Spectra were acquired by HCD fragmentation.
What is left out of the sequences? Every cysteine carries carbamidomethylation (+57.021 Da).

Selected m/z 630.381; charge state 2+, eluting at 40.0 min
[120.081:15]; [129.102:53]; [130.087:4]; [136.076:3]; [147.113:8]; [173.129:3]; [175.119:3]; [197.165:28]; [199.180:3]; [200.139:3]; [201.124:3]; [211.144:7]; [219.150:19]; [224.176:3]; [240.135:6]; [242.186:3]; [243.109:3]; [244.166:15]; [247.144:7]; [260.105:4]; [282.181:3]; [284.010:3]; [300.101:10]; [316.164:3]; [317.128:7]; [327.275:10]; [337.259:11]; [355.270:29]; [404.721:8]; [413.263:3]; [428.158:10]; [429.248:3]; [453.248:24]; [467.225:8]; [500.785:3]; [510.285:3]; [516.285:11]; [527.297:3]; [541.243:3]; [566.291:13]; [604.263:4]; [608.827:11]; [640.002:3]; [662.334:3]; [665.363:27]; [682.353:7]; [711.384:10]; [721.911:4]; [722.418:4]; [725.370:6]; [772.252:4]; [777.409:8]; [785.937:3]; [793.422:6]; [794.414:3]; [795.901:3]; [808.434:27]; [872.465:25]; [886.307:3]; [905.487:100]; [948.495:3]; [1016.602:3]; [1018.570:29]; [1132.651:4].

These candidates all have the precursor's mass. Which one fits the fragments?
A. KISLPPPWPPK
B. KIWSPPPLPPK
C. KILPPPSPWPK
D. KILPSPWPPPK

C, peptide KILPPPSPWPK.

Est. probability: 99%
Annotated peaks: 905.487 [y8]; 129.102 [y1-H2O]; 355.270 [b3]; 1018.570 [y9]; 808.434 [y7]; 453.248 [y8^2]; 244.166 [y2]; 337.259 [b3-H2O]; 711.384 [y6]; 327.275 [a3]; 147.113 [y1]; 404.721 [y7^2]; 211.144 [int(LP)]; 130.087 [y1-NH3]; 500.785 [y9-H2O^2]; 662.334 [int(PPPSPW)]; 224.176 [b2-H2O]; 242.186 [b2]; 1016.602 [b9]; 527.297 [y4]